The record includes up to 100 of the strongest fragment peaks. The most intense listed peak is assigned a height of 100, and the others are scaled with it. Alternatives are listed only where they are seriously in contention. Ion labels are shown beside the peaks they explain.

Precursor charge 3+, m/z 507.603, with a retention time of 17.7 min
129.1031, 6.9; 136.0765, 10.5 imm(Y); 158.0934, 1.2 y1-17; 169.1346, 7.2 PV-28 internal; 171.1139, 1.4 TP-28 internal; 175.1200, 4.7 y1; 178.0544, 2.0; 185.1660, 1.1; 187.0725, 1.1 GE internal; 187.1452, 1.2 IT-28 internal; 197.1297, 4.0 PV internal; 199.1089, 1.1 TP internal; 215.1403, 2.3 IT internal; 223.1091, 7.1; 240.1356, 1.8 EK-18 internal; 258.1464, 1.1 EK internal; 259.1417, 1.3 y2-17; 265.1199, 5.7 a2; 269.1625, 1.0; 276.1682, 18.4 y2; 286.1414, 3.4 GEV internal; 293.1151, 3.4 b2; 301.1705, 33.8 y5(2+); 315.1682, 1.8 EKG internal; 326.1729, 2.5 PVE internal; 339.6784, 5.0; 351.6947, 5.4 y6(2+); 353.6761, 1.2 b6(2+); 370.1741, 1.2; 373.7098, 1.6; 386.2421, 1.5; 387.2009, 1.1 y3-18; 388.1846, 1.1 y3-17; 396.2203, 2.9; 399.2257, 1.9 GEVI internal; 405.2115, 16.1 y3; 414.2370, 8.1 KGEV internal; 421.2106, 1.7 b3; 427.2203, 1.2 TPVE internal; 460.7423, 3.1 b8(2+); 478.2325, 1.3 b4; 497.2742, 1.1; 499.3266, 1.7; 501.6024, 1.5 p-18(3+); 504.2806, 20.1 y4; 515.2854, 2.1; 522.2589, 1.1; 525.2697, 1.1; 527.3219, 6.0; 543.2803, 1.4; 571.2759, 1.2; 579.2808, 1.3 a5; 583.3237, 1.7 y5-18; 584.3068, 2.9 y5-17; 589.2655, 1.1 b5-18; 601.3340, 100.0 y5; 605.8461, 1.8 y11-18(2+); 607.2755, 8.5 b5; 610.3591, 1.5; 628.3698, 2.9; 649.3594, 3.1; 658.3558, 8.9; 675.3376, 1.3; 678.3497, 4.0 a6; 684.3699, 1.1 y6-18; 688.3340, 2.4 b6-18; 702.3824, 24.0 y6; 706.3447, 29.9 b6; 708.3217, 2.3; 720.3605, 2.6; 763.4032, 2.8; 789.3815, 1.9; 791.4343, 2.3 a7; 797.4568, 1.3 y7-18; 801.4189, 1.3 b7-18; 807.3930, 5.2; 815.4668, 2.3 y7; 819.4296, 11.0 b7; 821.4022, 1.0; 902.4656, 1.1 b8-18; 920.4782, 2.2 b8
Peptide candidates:
1. YEKGEVITPVETR, 0.99
PTMs: none
Elemental formula: C67H109N17O23
Share of listed intensity explained: 82%
Backbone bonds with an ion: 11 of 12
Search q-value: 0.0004
Observed mass: 1519.787 Da
Order not fixed by the main ion series: Y1-E2

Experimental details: Source organism: Candidatus Kuenenia stuttgartensis. Recorded for this sample: run type: fraction series; strain: CSTR1; material: cell extract; extract: size exclusion fraction F4 (0.5 mL); fraction: F4. Peptides were produced with trypsin as the protease. The fragmentation method was HCD, and the measurements were made on Orbitrap Fusion.